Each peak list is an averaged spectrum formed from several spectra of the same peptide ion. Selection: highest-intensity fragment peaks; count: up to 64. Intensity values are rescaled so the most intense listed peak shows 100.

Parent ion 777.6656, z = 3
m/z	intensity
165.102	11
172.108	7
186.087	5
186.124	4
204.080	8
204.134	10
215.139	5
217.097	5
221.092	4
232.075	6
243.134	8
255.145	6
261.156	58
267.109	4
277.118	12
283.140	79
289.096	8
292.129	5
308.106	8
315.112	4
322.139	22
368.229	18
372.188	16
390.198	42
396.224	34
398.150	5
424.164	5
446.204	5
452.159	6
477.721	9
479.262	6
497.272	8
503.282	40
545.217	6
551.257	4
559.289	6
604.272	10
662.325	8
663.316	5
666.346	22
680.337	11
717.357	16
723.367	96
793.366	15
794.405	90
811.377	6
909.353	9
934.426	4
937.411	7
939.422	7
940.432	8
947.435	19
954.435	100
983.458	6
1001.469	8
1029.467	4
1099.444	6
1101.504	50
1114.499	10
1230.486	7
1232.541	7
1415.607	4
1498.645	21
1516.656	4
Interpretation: SAYPGQITS[+79.9663]NMFC[+57.0215]AGYLEGGK
Chance of being right: 55%
Next best: SAYPGQIT[+79.9663]SNMFC[+57.0215]AGYLEGGK [45%]
The peaks do not settle the modification site.
Ions assigned for the first candidate:
- y(2), 204.134
- y(3), 261.156
- y(4), 390.198
- y(5), 503.282
- y(6), 666.346
- y(7), 723.367
- y(8), 794.405
- y(9), 954.435
- y(9)++, 477.721
- y(10), 1101.504
- y(10)++, 551.257
- y(11), 1232.541
- b(3), 322.139
- b(6), 604.272
- b(7), 717.357
- b(10), 1099.444
- b(11), 1230.486
- y(2)-H2O, 186.124
- y(4)-H2O, 372.188
- y(9)-NH3, 937.411
- y(13)-H3PO4, 1415.607
- y(14)-H3PO4, 1516.656
- b(10)-H3PO4, 1001.469
- int. GQ, 186.087
- int. C[+57.0215]A-CO, 204.080
- int. IT, 215.139
- int. GY, 221.092
- int. C[+57.0215]A, 232.075
- int. LE, 243.134
- int. PGQ, 283.140
- int. C[+57.0215]AG, 289.096
- int. AGY, 292.129
- int. FC[+57.0215], 308.106
- int. PGQI, 396.224
- int. YPGQ, 446.204
- int. C[+57.0215]AGY, 452.159
- int. PGQIT, 497.272

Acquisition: The sample derives from Escherichia coli. Fragmentation mode: HCD.